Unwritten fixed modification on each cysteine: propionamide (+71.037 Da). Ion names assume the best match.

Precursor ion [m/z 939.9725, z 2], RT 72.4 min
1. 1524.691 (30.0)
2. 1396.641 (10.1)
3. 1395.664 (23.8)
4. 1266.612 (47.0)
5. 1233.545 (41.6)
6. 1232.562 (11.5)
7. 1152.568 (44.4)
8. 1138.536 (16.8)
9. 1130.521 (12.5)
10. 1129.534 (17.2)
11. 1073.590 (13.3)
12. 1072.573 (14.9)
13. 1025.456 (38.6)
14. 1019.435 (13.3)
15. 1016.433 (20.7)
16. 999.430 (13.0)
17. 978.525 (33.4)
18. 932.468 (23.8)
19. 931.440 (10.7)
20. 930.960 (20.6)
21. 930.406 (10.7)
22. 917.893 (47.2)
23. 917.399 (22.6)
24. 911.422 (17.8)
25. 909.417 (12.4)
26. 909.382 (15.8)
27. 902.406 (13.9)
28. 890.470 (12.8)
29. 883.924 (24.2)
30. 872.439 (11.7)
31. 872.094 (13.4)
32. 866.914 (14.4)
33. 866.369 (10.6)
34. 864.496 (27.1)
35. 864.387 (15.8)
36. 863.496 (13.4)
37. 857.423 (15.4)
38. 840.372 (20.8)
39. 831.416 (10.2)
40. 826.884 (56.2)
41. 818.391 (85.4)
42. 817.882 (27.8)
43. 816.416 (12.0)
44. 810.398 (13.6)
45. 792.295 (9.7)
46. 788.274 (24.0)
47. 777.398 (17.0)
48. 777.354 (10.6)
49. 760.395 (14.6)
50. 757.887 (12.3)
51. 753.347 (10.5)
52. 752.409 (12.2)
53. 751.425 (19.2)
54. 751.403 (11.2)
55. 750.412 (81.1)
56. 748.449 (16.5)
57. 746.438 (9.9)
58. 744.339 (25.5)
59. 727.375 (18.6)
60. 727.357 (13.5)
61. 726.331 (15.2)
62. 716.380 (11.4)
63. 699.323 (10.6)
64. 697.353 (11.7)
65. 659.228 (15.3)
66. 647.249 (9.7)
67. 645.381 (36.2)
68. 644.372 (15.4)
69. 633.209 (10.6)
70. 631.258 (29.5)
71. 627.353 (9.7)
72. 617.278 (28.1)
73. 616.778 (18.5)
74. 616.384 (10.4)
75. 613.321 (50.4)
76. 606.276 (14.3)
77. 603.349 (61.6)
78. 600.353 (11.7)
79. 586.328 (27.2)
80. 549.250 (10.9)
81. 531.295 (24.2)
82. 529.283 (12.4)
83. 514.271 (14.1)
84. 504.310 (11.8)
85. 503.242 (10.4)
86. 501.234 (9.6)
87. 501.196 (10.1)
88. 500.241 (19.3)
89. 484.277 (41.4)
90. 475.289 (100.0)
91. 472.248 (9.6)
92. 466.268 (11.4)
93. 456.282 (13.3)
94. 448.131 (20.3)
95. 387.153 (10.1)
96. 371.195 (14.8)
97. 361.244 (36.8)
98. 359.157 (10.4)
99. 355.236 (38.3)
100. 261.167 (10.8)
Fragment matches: {"361.244": "y(3)", "475.289": "y(4)", "603.349": "y(5)", "750.412": "y(6)", "863.496": "y(7)", "978.525": "y(8)", "1152.568": "y(9)", "1266.612": "y(10)", "1395.664": "y(11)", "1524.691": "y(12)", "826.884": "y(13)++", "355.236": "b(3)", "484.277": "b(4)", "613.321": "b(5)", "727.357": "b(6)", "1016.433": "b(8)", "1129.534": "b(9)", "586.328": "y(5)-NH3", "817.882": "y(13)-H2O++", "466.268": "b(4)-H2O", "456.282": "a(4)", "930.960": "prec-H2O++", "931.440": "prec-NH3++", "371.195": "internal LQE", "387.153": "internal QEE", "501.196": "internal QEEN"}
Best match: LLQEENCDIFQNLTK
P(correct): 99%
Modifications: only the fixed ones | Formula: C81H131N21O28S | Intensity explained: 40% | From protein: 3',5'-cyclic-AMP phosphodiesterase 4D (PDE4D, Q08499) | Location: 542-556 | Neutral mass: 1877.930 Da | Order not shown by the fragments: L13-K15

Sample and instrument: Biological source: Homo sapiens. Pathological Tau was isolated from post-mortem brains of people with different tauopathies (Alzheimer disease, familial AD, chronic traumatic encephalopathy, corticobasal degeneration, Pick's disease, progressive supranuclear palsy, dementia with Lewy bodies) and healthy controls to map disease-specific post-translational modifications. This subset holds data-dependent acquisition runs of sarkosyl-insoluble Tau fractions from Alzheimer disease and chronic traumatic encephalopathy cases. Sample details: material: cerebral cortex; clinical group: chronic traumatic encephalopathy; extract: sarkosyl-insoluble fraction. Proteins were cut into peptides with trypsin. The data come from timsTOF Pro.